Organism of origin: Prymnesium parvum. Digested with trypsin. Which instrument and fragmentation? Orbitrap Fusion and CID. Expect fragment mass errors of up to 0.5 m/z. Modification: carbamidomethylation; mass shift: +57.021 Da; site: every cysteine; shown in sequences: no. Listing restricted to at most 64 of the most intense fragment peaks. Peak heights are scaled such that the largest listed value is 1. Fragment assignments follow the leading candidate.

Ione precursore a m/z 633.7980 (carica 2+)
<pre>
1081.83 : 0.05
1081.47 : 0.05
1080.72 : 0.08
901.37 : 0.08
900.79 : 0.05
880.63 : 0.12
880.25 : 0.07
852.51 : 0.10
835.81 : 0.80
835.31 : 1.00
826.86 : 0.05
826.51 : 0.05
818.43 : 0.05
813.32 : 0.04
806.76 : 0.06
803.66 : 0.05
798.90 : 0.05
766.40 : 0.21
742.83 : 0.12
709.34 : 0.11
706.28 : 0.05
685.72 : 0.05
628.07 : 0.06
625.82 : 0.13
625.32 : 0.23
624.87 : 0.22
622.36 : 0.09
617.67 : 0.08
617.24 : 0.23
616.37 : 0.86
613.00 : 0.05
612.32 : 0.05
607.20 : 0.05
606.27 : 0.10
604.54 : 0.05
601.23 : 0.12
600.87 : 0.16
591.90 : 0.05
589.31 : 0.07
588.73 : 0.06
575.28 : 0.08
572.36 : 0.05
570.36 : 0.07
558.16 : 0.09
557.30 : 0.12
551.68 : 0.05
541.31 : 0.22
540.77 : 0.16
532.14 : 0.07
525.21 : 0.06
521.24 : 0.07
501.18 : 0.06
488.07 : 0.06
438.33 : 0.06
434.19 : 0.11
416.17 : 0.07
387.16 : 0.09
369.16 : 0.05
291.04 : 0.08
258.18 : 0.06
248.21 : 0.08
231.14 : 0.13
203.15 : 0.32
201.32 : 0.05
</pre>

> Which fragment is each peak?
258.18 -> b3, 291.04 -> y3, 369.16 -> b4-18, 387.16 -> b4, 438.33 -> y4, 501.18 -> b5, 525.21 -> y5, 540.77 -> y11(2+), 612.32 -> y6, 624.87 -> prec-18(2+), 709.34 -> y7, 766.40 -> y8, 880.63 -> y9, 1080.72 -> y11

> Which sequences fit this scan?
SVAENGPSSFGSK [99%]

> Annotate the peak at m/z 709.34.
m/z 709.34 represents y7, namely the last 7 residues (PSSFGSK), charge 1+.

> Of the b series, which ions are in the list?
b3, b4 and b5.

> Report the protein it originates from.
Uncharacterized protein (AB1Y20_007223, A0AB34IWW6), residues 300 to 312.